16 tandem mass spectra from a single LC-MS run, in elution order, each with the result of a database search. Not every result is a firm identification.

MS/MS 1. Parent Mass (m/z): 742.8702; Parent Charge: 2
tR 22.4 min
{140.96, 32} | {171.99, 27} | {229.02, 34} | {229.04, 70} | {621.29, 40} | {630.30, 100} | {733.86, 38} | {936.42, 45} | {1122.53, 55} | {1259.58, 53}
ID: KPHSVSLN[Deamidated]DTETR (90%)
Theoretical neutral mass: 1483.7267 Da; Share of listed intensity explained: 67%; Backbone bonds with an ion: 4 of 12
What each peak is:
mz,ion
621.29,y5
936.42,y8
1122.53,y10
1259.58,y11
630.30,y11++
733.86,parent-H2O++

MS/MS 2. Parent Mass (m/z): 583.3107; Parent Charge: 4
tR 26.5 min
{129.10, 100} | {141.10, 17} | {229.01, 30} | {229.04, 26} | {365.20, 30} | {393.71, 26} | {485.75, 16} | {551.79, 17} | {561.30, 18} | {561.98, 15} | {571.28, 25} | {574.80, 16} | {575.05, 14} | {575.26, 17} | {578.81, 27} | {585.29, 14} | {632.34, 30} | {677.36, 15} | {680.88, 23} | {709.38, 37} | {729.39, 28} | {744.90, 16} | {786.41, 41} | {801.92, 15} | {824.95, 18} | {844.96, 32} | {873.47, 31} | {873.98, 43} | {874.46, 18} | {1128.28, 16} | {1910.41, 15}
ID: none found

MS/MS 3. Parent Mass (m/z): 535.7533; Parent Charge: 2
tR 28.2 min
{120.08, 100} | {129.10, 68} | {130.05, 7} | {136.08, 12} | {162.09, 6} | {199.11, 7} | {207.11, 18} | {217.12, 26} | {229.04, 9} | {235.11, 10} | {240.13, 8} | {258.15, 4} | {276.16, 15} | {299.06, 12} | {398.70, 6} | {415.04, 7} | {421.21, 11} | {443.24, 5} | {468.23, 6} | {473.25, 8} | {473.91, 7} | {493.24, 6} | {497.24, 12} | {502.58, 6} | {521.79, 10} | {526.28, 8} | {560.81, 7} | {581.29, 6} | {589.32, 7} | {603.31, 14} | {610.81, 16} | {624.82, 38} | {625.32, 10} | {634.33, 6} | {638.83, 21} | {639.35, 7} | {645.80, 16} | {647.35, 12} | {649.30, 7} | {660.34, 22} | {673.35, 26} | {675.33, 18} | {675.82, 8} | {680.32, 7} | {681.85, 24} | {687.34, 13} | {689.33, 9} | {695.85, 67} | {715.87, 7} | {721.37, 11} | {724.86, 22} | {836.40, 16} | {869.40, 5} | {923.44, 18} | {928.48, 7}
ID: FSDSTSAVKE (95%)
Theoretical neutral mass: 1069.4928 Da; Share of listed intensity explained: 25%; Backbone bonds with an ion: 5 of 9
What each peak is:
mz,ion
276.16,y2
634.33,y6
721.37,y7
836.40,y8
235.11,b2
923.44,b9
130.05,y1-H2O
258.15,y2-H2O
207.11,a2
120.08,imm F

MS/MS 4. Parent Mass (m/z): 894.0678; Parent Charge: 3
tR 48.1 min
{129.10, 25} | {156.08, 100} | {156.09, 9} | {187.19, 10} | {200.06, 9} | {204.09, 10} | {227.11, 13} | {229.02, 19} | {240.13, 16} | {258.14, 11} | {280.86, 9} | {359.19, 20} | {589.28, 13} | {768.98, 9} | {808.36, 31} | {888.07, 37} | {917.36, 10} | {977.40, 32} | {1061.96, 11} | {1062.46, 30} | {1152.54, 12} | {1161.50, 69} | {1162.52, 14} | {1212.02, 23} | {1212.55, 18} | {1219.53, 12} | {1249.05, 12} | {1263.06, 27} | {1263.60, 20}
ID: KETPTGLTEEAAC[Carbamidomethyl]DEGQ[Deamidated]RTFGSSAH (70%)
What each peak is:
mz,ion
156.08,y1
227.11,y2
589.28,y11++
977.40,y18++
1062.46,y20++
1161.50,y22++
1212.02,y23++
258.14,b2
359.19,b3
1263.06,b24++
240.13,b2-H2O
808.36,b15-NH3++
888.07,parent-H2O+++

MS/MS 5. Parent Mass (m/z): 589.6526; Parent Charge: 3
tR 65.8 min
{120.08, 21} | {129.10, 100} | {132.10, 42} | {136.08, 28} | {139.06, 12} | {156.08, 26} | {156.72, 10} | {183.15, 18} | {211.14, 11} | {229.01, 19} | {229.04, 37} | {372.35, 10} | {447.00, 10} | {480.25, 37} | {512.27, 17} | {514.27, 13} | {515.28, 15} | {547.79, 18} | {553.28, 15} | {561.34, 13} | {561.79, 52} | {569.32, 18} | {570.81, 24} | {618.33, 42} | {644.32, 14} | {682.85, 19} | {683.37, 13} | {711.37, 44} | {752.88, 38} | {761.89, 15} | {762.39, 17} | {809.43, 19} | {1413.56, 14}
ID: KALSDHH[Carbamidomethyl]IYLEGTLL (35%); else KALSDH[Carbamidomethyl]HIYLEGTLL (30%); else KALSD[Carbamidomethyl]HHIYLEGTLL (5%)
The doubt is over which residue is modified.
What each peak is (top candidate):
mz,ion
132.10,y1
515.28,b5
480.25,b8++
561.79,b9++
618.33,b10++
682.85,b11++
711.37,b12++
761.89,b13++
553.28,b9-NH3++
752.88,b13-H2O++
809.43,b14-H2O++
136.08,imm Y
762.39,b13++ 13C

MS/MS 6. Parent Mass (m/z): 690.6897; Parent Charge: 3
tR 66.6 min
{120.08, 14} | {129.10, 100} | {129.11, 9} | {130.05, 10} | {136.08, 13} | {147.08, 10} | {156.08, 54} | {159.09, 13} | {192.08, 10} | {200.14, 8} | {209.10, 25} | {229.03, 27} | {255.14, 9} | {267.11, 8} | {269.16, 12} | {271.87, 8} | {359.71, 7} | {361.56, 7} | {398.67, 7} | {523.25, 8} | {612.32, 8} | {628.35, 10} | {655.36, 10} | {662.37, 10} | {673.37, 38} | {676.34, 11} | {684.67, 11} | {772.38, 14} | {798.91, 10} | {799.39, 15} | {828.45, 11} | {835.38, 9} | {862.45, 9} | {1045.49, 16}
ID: KALETC[Carbamidomethyl]GGDLKQAEIWLH with an M+1 precursor (90%)
Theoretical neutral mass: 2068.0412 Da; Share of listed intensity explained: 29%; Backbone bonds with an ion: 5 of 17
What each peak is:
mz,ion
156.08,y1
269.16,y2
655.36,y11++
200.14,b2
1045.49,b10
523.25,b10++
799.39,b8-H2O
798.91,b15-H2O++
684.67,parent-NH3+++
159.09,imm W

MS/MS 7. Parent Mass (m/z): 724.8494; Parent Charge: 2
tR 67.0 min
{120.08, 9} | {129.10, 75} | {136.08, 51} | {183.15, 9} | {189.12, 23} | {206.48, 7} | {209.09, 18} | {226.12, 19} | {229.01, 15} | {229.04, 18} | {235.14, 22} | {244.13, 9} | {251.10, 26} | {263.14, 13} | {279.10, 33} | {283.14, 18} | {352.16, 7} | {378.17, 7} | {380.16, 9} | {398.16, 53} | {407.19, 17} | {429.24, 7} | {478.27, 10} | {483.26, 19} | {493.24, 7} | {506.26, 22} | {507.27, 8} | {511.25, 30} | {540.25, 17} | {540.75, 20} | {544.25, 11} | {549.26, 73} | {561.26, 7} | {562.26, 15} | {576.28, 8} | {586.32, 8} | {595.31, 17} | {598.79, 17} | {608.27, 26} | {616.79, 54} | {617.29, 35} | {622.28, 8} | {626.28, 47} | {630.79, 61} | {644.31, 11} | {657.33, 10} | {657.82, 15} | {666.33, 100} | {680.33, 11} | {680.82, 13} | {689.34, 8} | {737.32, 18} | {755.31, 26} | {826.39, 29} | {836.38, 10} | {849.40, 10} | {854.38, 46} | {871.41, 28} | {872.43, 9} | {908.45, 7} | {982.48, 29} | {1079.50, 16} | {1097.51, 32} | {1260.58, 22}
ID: KN[Ammonia-loss]GDLDEVKDYVA (75%)
What each peak is:
mz,ion
189.12,y2
595.31,y5
226.12,b2
283.14,b3
398.16,b4
511.25,b5
626.28,b6
755.31,b7
378.17,b7++
854.38,b8
982.48,b9
1097.51,b10
549.26,b10++
1260.58,b11
630.79,b11++
680.33,b12++
209.09,b2-NH3
380.16,b4-H2O
493.24,b5-H2O
608.27,b6-H2O
737.32,b7-H2O
836.38,b8-H2O
1079.50,b10-H2O
540.25,b10-H2O++
540.75,b10-NH3++
622.28,b11-NH3++
483.26,a5
826.39,a8
235.14,internal-YV-CO
251.10,internal-DY-CO
263.14,internal-YV
279.10,internal-DY
407.19,internal-KDY
506.26,internal-VKDY
136.08,imm Y

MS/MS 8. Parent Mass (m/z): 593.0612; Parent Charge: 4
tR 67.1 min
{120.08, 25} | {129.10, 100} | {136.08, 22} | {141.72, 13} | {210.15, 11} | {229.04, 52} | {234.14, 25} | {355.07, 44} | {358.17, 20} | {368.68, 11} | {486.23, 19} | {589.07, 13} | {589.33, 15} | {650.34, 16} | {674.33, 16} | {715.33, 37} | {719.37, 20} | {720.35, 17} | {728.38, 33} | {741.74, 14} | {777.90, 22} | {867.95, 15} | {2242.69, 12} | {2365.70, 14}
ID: KEYTLDVYRLSSVVTQHDSK with an M+1 precursor (90%)
Theoretical neutral mass: 2367.2070 Da; Share of listed intensity explained: 51%; Backbone bonds with an ion: 5 of 19
What each peak is:
mz,ion
234.14,y2
486.23,y4
715.33,y6
358.17,y6++
728.38,b12++
777.90,b13++
129.10,y1-H2O
719.37,b12-H2O++
136.08,imm Y

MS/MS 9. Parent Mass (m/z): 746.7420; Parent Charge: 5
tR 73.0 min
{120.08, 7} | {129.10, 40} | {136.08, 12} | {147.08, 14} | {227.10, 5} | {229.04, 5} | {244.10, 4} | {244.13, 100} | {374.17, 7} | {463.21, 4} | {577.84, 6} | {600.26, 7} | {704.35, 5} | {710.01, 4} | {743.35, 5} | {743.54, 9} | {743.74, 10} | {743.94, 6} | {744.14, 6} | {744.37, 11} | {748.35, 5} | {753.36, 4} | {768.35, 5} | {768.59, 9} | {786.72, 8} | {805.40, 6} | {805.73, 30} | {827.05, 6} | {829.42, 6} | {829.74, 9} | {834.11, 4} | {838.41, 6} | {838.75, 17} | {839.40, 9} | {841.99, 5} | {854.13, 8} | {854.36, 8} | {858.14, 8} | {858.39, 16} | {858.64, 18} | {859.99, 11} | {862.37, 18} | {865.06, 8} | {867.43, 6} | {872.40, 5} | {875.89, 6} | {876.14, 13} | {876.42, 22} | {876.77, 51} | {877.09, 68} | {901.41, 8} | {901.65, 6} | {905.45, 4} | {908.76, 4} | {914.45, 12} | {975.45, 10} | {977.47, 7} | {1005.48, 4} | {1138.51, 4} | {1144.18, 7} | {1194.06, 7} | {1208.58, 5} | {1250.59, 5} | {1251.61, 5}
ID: KTAPFDSRFPNQN[Deamidated]QTRNC[Carbamidomethyl]WQNYLDFHRC[Carbamidomethyl]Q (15%); else KTAPFDSRFPNQNQTRN[Deamidated]C[Carbamidomethyl]WQNYLDFHRC[Carbamidomethyl]Q (15%); else KTAPFDSRFPN[Deamidated]QNQTRNC[Carbamidomethyl]WQNYLDFHRC[Carbamidomethyl]Q (15%); else KTAPFDSRFPNQNQTRNC[Carbamidomethyl]WQN[Deamidated]YLDFHRC[Carbamidomethyl]Q (15%)
The doubt is over which residue is modified.
What each peak is (top candidate):
mz,ion
147.08,y1
463.21,y3
600.26,y4
374.17,y5++
862.37,y6
975.45,y7
1138.51,y8
867.43,b15++
120.08,imm F
136.08,imm Y

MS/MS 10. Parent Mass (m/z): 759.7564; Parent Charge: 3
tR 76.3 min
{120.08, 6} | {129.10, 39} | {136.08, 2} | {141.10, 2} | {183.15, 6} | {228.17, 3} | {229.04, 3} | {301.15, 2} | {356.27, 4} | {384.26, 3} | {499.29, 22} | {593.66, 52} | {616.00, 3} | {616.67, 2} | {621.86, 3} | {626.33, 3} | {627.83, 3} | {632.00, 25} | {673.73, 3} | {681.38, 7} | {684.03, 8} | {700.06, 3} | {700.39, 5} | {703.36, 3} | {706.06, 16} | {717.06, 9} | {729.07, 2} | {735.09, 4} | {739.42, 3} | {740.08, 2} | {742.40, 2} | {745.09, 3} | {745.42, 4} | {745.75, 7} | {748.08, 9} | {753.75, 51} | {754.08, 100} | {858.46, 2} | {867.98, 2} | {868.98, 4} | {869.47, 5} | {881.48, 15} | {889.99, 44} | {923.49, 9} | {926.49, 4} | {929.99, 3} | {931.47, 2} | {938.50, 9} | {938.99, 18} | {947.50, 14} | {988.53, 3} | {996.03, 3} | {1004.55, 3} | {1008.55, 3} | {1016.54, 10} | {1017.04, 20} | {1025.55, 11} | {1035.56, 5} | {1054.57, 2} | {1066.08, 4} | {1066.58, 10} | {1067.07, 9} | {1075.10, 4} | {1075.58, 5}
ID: KVGVN[Deamidated]GFGRIGRLVTRAAFNSG (90%)
Theoretical neutral mass: 2276.2502 Da; Share of listed intensity explained: 60%; Backbone bonds with an ion: 7 of 21
What each peak is:
mz,ion
1035.56,y10
681.38,y13++
889.99,y17++
947.50,y18++
1025.55,y20++
684.03,y20+++
1075.10,y21++
717.06,y21+++
228.17,b2
384.26,b4
499.29,b5
703.36,b7
621.86,b12++
881.48,y17-NH3++
938.50,y18-H2O++
938.99,y18-NH3++
988.53,y19-NH3++
1016.54,y20-H2O++
1017.04,y20-NH3++
1066.08,y21-H2O++
1066.58,y21-NH3++
742.40,b8-H2O
356.27,a4
753.75,parent-H2O+++
754.08,parent-NH3+++
120.08,imm F

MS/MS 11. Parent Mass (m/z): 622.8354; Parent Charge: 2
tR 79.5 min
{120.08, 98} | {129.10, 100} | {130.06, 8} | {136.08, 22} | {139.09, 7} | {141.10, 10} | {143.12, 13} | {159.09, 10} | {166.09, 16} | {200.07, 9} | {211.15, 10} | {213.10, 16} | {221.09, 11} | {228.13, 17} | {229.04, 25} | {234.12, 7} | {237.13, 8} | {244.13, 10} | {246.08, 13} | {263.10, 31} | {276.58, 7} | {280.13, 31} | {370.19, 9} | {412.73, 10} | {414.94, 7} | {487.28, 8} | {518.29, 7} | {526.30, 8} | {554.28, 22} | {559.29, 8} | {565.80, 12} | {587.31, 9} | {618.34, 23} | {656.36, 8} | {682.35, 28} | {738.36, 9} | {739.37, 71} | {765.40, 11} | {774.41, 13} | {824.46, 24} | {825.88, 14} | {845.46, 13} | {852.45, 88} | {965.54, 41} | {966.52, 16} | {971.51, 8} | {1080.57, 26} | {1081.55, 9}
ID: KGDGPVQGIINF (99%)
Theoretical neutral mass: 1243.6561 Da; Share of listed intensity explained: 46%; Backbone bonds with an ion: 5 of 11
What each peak is:
mz,ion
166.09,y1
280.13,y2
682.35,b7
739.37,b8
370.19,b8++
852.45,b9
965.54,b10
263.10,y2-NH3
824.46,a9
228.13,internal-VQ
120.08,imm F

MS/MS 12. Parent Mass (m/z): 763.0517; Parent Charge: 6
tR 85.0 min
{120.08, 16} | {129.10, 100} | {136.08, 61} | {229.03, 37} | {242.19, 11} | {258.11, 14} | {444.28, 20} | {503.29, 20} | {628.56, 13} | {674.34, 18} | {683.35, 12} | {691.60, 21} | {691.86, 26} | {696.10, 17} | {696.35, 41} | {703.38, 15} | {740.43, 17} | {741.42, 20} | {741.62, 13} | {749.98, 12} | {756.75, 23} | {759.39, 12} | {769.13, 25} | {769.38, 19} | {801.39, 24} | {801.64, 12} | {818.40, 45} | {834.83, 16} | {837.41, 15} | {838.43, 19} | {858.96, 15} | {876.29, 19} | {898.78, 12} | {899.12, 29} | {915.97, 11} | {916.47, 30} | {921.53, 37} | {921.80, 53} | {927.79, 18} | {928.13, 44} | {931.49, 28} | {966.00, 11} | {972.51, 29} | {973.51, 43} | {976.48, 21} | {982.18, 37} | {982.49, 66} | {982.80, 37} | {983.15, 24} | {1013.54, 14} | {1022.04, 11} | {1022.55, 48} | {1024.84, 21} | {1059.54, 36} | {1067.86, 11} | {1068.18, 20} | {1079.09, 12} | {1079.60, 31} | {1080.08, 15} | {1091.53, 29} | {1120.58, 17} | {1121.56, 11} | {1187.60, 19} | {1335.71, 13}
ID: KSTKDSLERQRSELEDRHQADIASYQEAIQQLDAELRNT with an M+1 precursor (85%)
Theoretical neutral mass: 4571.2600 Da; Share of listed intensity explained: 25%; Backbone bonds with an ion: 12 of 38
What each peak is:
mz,ion
503.29,y4
703.38,y6
818.40,y7
931.49,y8
1059.54,y9
1187.60,y10
837.41,b21+++
898.78,b23+++
927.79,b24+++
1024.84,b26+++
1067.86,b27+++
1091.53,b28+++
136.08,imm Y
899.12,b23+++ 13C
928.13,b24+++ 13C

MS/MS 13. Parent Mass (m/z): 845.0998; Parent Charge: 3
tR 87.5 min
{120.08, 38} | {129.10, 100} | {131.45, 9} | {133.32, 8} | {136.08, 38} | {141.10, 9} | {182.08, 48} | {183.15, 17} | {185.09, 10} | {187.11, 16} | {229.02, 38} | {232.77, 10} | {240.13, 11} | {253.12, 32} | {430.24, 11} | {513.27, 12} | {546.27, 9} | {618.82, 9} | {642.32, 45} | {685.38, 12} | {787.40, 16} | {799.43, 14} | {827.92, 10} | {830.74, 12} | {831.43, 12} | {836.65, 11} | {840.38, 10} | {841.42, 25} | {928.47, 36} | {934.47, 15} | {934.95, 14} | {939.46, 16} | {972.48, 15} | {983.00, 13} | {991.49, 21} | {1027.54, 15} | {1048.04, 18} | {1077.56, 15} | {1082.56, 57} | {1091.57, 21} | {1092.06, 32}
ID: KNVTELNEPLSN[Deamidated]EERNLLSVAY (50%); else KNVTELNEPLSNEERN[Deamidated]LLSVAY (35%)
The doubt is over which residue is modified.
What each peak is (top candidate):
mz,ion
182.08,y1
253.12,y2
685.38,b6
799.43,b7
928.47,b8
513.27,b9++
934.95,b16++
991.49,b17++
1048.04,b18++
1091.57,b19++
972.48,y17-H2O++
136.08,imm Y
1092.06,b19++ 13C

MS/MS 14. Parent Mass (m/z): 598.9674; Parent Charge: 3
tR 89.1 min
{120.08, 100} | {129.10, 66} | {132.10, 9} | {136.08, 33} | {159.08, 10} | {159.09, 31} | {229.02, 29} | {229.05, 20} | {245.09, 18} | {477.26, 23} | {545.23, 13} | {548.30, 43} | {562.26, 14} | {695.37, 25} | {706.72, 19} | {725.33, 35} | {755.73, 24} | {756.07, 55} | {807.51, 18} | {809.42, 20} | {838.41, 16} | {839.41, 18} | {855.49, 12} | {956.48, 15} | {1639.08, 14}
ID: KDFGNYLFNFASAATK with an M+1 precursor (90%)
Theoretical neutral mass: 1792.8784 Da; Share of listed intensity explained: 63%; Backbone bonds with an ion: 7 of 15
What each peak is:
mz,ion
477.26,y5
548.30,y6
695.37,y7
809.42,y8
956.48,y9
562.26,b5
725.33,b6
838.41,b7
129.10,y1-H2O
545.23,b5-NH3
159.08,internal-AS
120.08,imm F
136.08,imm Y
839.41,b7 13C

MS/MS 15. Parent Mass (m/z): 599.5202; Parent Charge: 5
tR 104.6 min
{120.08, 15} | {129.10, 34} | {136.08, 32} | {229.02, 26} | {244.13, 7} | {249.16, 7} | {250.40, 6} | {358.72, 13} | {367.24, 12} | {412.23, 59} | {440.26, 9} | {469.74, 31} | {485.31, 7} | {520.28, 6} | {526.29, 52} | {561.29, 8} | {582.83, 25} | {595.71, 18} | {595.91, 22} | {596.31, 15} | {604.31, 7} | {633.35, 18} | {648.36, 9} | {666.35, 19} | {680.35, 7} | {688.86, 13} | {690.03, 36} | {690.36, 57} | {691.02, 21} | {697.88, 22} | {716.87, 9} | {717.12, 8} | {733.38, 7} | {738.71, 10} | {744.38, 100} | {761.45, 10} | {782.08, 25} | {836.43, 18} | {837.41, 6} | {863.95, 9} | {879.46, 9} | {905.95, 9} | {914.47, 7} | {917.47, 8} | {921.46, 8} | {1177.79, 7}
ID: KIDKYLYAMRLSDETLIDIMTRFR with an M+2 precursor (99%)
Theoretical neutral mass: 2990.5722 Da; Share of listed intensity explained: 67%; Backbone bonds with an ion: 12 of 23
What each peak is:
mz,ion
412.23,y6++
469.74,y7++
526.29,y8++
582.83,y9++
633.35,y10++
697.88,y11++
666.35,y16+++
690.03,y17+++
744.38,y18+++
782.08,y19+++
836.43,y20+++
917.47,y22+++
485.31,b4
648.36,b5
761.45,b6
863.95,b14++
914.47,b15++
921.46,y7-NH3
688.86,y11-H2O++
905.95,b15-NH3++
595.71,parent-NH3^5
244.13,internal-DK
120.08,imm F
136.08,imm Y
595.91,parent-NH3^5 13C

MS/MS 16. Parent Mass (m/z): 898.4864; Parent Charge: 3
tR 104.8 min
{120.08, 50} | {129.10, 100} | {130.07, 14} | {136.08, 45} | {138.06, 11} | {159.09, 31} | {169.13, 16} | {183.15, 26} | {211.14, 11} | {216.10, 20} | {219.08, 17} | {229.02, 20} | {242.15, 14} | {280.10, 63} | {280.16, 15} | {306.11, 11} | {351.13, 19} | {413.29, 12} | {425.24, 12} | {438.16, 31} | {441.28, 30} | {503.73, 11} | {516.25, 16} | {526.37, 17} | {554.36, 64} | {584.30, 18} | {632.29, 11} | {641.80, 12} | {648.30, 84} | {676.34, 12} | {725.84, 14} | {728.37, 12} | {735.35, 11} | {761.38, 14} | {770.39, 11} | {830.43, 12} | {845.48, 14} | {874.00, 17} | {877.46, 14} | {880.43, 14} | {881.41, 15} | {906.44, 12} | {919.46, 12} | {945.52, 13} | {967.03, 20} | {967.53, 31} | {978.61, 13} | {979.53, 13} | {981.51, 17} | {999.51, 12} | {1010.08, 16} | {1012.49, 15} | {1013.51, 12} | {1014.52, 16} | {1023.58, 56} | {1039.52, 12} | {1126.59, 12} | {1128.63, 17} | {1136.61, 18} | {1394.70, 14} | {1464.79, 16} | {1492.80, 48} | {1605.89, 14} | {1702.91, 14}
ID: KAAAVLPVLDLAQRQN[Deamidated]GWLPISAM[Oxidation]N (80%); else KAAAVLPVLDLAQ[Deamidated]RQNGWLPISAM[Oxidation]N (5%); else KAAAVLPVLDLAQRQ[Deamidated]NGWLPISAM[Oxidation]N (5%)
The doubt is over which residue is modified.
What each peak is (top candidate):
mz,ion
280.10,y2
351.13,y3
438.16,y4
648.30,y6
761.38,y7
441.28,b5
554.36,b6
978.61,b10
845.48,b16++
874.00,b17++
967.03,b18++
1023.58,b19++
1128.63,b21++
216.10,y2-CH4SO
584.30,y6-CH4SO
1013.51,y18-NH3++
413.29,a5
526.37,a6
242.15,internal-AAV
306.11,internal-SAM[Oxidation]
516.25,internal-PISAM[Oxidation]
159.09,imm W
967.53,b18++ 13C

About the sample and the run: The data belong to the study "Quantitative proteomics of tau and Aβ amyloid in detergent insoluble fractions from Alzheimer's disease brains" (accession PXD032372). Taxonomy: Homo sapiens. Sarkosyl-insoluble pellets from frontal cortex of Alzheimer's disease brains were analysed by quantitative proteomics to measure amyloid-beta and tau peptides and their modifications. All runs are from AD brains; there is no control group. Recorded for this sample: material: frontal cortex; clinical group: Alzheimer's disease. Digest: Lys-N. MS/MS on Orbitrap Eclipse, fragmentation by HCD.